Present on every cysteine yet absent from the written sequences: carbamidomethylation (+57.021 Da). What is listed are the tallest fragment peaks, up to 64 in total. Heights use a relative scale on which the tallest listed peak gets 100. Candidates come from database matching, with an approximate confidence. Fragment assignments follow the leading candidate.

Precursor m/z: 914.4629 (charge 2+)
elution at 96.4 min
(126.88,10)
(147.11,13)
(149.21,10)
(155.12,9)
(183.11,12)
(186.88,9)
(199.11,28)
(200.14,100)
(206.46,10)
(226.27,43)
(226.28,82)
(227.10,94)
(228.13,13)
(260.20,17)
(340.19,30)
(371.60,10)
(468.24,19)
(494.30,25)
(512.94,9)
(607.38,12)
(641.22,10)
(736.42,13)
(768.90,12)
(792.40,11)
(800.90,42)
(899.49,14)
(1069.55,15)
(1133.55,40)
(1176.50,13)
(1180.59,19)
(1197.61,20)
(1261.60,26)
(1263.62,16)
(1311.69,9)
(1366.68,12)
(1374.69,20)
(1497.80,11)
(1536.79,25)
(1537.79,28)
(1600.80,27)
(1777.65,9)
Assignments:
| m/z | ion |
|---|---|
| 147.11 | y1+ |
| 200.14 | a2+ |
| 228.13 | b2+ |
| 260.20 | y2+ |
| 340.19 | int. IPE |
| 468.24 | int. PEIQ |
| 494.30 | y4+ |
| 607.38 | y5+ |
| 736.42 | y6+ |
| 800.90 | y13++ |
| 899.49 | y7+ |
| 1069.55 | y9-CH4SO+ |
| 1133.55 | y9+ |
| 1197.61 | y10-CH4SO+ |
| 1261.60 | y10+ |
| 1374.69 | y11+ |
| 1536.79 | y13-CH4SO+ |
| 1537.79 | y13-CH4SO+ isotope |
| 1600.80 | y13+ |
ID: NIPEIQSM[+15.9949]YEISFLK (99%)
Modified residues: oxidation on M8
Molecular formula: C83H130N18O26S
Theoretical neutral mass: 1826.9124 Da
Precursor mass error: -0.7 ppm
Backbone bonds with an ion: 10 of 14

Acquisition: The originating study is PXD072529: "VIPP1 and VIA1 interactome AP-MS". Species in the dataset: Synechocystis sp. PCC 6803 and Chlamydomonas reinhardtii. Recorded for this sample: extract: co-immunoprecipitation eluate, in-gel trypsin digest. Peptides were produced with trypsin as the protease. The experiment used HCD for fragmentation.